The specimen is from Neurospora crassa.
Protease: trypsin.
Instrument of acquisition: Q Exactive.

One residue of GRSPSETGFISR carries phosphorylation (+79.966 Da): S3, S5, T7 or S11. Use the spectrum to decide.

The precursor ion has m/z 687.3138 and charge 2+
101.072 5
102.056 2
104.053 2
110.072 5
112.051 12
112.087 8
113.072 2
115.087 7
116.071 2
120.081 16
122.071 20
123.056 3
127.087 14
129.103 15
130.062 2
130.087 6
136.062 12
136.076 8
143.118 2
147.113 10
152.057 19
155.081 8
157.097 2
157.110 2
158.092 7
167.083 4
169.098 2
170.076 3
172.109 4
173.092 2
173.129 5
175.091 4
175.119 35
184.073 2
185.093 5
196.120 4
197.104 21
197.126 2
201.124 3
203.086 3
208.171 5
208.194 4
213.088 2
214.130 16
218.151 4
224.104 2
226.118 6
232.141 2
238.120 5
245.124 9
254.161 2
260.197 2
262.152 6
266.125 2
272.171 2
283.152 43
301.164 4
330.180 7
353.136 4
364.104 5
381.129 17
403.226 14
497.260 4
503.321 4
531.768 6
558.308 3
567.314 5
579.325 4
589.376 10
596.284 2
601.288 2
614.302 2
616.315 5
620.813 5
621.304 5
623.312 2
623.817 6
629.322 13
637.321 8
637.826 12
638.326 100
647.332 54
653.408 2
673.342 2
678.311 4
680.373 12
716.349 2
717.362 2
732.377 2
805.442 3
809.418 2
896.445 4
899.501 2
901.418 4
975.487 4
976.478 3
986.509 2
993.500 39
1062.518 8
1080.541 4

A fit to b(3)+ at 381.129, y(8)+ at 896.445 and y(9)+ at 993.500 is obtained with S3 and not with S5. Placement on S3 fits b(3)+ at 381.129, y(6)+ at 680.373 and y(9)+ at 993.500; placement on T7 does not. Placement on S3 fits b(3)+ at 381.129, y(6)+ at 680.373 and y(9)+ at 993.500; placement on S11 does not. The site turns out to be S3: GRS(ph)PSETGFISR.

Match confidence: very strong
Peak assignments: 102.056 (imm E), 112.087 (imm R-NH3), 120.081 (imm F), 157.097 (internal PS-CO), 157.110 (y(1)-H2O+), 158.092 (y(1)-NH3+), 167.083 (internal PS-H2O), 173.129 (internal IS-CO), 175.119 (y(1)+), 185.093 (internal PS), 196.120 (b(2)-H2O+), 197.104 (b(2)-NH3+), 201.124 (internal IS), 214.130 (b(2)+), 245.124 (y(2)-NH3+), 262.152 (y(2)+), 283.152 (b(3)-H3PO4+), 353.136 (a(3)+), 364.104 (b(3)-NH3+), 381.129 (b(3)+), 531.768 (y(10)-H3PO4++), 579.325 (y(5)+), 596.284 (b(6)-H3PO4+), 638.326 (p-H3PO4++), 678.311 (p-H2O++), 680.373 (y(6)+), 809.418 (y(7)+), 896.445 (y(8)+), 901.418 (b(9)-H3PO4+), 975.487 (y(9)-H2O+), 976.478 (y(9)-NH3+), 993.500 (y(9)+), 1062.518 (y(10)-H3PO4+)